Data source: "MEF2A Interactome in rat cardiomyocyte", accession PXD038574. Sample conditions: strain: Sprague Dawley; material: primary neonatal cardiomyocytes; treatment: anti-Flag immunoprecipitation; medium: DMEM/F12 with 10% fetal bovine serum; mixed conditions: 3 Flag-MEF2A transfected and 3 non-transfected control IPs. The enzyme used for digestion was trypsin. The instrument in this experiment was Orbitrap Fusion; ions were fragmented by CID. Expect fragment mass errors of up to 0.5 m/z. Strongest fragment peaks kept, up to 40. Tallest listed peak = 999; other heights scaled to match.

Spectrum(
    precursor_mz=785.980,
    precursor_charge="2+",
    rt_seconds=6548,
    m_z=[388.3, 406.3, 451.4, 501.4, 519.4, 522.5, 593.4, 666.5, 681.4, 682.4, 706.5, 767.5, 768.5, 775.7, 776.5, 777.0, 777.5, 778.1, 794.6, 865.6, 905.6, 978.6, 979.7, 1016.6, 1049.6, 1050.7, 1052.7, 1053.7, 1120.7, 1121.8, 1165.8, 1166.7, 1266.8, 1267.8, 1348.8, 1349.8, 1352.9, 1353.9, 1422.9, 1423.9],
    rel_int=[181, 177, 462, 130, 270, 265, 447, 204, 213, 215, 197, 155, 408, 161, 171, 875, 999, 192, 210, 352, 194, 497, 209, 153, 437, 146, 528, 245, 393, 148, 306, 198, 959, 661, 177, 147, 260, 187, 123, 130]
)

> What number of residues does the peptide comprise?
9 residues long.

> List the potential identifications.
[iTRAQ8plex]-TIFQAIAAK[iTRAQ8plex]
Probability: 99%

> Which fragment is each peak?
406.3 [b1]; 451.4 [y1]; 501.4 [b2-H2O]; 519.4 [b2]; 522.5 [y2]; 593.4 [y3]; 666.5 [b3]; 706.5 [y4]; 776.5 [b4-H2O]; 777.0 [precursor-H2O(2+)]; 777.5 [y5]; 794.6 [b4]; 865.6 [b5]; 905.6 [y6]; 978.6 [b6]; 979.7 [b6 13C]; 1049.6 [b7]; 1050.7 [b7 13C]; 1052.7 [y7]; 1053.7 [y7 13C]; 1120.7 [b8]; 1121.8 [b8 13C]; 1165.8 [y8]; 1166.7 [y8 13C]

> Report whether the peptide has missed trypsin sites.
No site was missed.

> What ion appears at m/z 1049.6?
Ion: b7. m/z: 1049.6. Corresponds to the first 7 residues (TIFQAIA), charge 1+.

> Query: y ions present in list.
y1, y2, y3, y4, y5, y6, y7 and y8.